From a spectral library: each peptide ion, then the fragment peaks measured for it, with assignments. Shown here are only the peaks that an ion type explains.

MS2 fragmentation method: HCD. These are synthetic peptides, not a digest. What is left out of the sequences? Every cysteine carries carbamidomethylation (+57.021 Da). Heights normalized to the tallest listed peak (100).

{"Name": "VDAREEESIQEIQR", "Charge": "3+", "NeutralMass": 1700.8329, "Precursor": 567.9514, "ions": [[173.128, 9, "int(SI-CO)"], [175.119, 12, "y1"], [187.107, 6, "a2"], [201.123, 6, "int(SI)"], [215.101, 6, "b2"], [303.177, 13, "y2"], [328.181, 16, "y5-H2O^2"], [337.184, 9, "y5^2"], [393.728, 5, "y6^2"], [415.188, 7, "b7^2"], [416.261, 21, "y3"], [449.700, 17, "b8-H2O^2"], [458.707, 12, "b8^2"], [545.305, 54, "y4"], [561.949, 11, "precursor-H2O^3"], [579.276, 6, "b10^2"], [655.348, 5, "y5-H2O"], [656.338, 22, "y5-NH3"], [673.363, 100, "y5"], [744.378, 16, "y12^2"], [786.444, 9, "y6"], [793.385, 7, "y13-NH3^2"], [801.892, 19, "y13^2"], [829.370, 14, "b7"], [873.482, 7, "y7"], [898.389, 30, "b8-H2O"], [916.402, 65, "b8"], [1029.487, 25, "b9"]]}
Estimated probability: 99%

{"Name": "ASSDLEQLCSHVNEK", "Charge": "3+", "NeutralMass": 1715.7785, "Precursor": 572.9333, "ions": [[129.103, 5, "y1-H2O"], [131.082, 24, "a2"], [147.076, 3, "int(SS-CO)"], [147.113, 6, "y1"], [159.077, 32, "b2"], [175.071, 5, "int(SS)"], [201.124, 3, "int(DL-CO)"], [203.066, 4, "int(SD)"], [228.098, 8, "b3-H2O"], [229.119, 2, "int(DL)"], [243.133, 4, "int(LE)"], [258.109, 3, "int(EQ)"], [276.156, 3, "y2"], [290.099, 4, "int(SSD)"], [298.140, 5, "int(SDL-H2O)"], [316.150, 5, "int(SDL)"], [343.123, 3, "b4-H2O"], [361.137, 5, "b4"], [390.198, 8, "y3"], [437.197, 5, "y7^2"], [445.193, 3, "int(SDLE)"], [446.228, 3, "a5"], [474.221, 3, "b5"], [489.265, 5, "y4"], [493.740, 9, "y8^2"], [520.241, 4, "y13^3"], [548.765, 8, "y9-H2O^2"], [549.257, 20, "y9-NH3^2"], [557.769, 19, "y9^2"], [566.930, 10, "precursor-H2O^3"], [613.285, 23, "y10-H2O^2"], [622.290, 46, "y10^2"], [626.332, 4, "y5"], [670.326, 2, "y11-NH3^2"], [678.832, 41, "y11^2"], [713.358, 10, "y6"], [727.835, 4, "y12-NH3^2"], [736.346, 42, "y12^2"], [770.857, 7, "y13-H2O^2"], [771.354, 8, "y13-NH3^2"], [779.862, 100, "y13^2"], [814.372, 6, "y14-H2O^2"], [823.380, 31, "y14^2"], [873.389, 17, "y7"], [986.475, 10, "y8"], [1114.527, 5, "y9"], [1243.579, 2, "y10"]]}
Estimated probability: 99%